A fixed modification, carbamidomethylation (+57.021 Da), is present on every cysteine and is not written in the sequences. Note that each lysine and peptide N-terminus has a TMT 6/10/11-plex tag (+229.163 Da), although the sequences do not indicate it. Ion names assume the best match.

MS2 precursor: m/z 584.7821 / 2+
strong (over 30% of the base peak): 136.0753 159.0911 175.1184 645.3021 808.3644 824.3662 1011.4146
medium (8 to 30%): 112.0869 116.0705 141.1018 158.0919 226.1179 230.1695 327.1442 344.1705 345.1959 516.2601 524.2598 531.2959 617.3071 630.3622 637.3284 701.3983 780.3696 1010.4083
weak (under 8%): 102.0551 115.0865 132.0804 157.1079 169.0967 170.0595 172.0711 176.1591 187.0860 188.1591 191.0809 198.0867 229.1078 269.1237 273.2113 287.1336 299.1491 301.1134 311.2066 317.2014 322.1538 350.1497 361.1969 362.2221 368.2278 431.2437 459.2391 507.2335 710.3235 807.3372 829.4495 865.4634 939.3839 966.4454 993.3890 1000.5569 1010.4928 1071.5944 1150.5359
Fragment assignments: immonium E = 102.06, immonium R-NH3 = 112.09, immonium Y = 136.08, y(1)-H2O = 157.11, y(1)-NH3 = 158.09, immonium W = 159.09, internal-NG = 172.07, y(1) = 175.12, tag ion = 230.17, internal-NGE = 301.11, a(1) = 317.20, internal-YW-CO = 322.15, y(2)-NH3 = 344.17, b(1) = 345.20, internal-YW = 350.15, y(2) = 361.20, a(2) = 431.24, b(2) = 459.24, y(3)-NH3 = 507.23, b(3) = 516.26, y(3) = 524.26, a(4) = 617.31, b(4) = 645.30, y(5) = 710.32, a(5) = 780.37, y(6)-NH3 = 807.34, b(5) = 808.36, y(6) = 824.37
Likeliest peptide: DNGEYWR
Match probability: 99%
Mods: only the fixed ones
Calculated mass: 1167.5512 Da
Intensity explained: 70%
Cleavages seen: 6 of 6
Residues whose order the peaks leave open: none

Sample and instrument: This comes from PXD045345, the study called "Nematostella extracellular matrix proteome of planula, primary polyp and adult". Sample organism: Nematostella vectensis. The sample: material: decellularized mesoglea (extracellular matrix). The protease used was trypsin. MS used: Q Exactive.